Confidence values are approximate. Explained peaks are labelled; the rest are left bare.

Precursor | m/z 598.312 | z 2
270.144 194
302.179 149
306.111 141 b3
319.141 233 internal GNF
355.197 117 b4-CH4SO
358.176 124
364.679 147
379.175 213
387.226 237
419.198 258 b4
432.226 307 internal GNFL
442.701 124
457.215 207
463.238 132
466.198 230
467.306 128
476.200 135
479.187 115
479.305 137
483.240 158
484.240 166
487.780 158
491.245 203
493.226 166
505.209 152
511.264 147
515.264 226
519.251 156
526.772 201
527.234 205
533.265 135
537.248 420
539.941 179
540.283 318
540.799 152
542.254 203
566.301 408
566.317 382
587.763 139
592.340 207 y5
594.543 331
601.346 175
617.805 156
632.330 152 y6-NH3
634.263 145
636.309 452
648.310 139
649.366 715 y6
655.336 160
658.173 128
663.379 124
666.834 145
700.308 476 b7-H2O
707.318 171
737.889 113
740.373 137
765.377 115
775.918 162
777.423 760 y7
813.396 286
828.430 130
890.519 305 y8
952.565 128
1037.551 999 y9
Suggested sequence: SAM(+15.99)IQGNFLAK - very high
Mods: oxidation on M3
Elemental formula: C52H86N14O16S
Cleavages seen: 5 of 10
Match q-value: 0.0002
Source protein: Uncharacterized protein (SAMN05444388_11124, A0A1M5T826)
Order not fixed by the main ion series: S1-A2, N7-K11

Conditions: Organism: Flavobacterium johnsoniae. Proteolysis: trypsin. MS used: timsTOF Pro.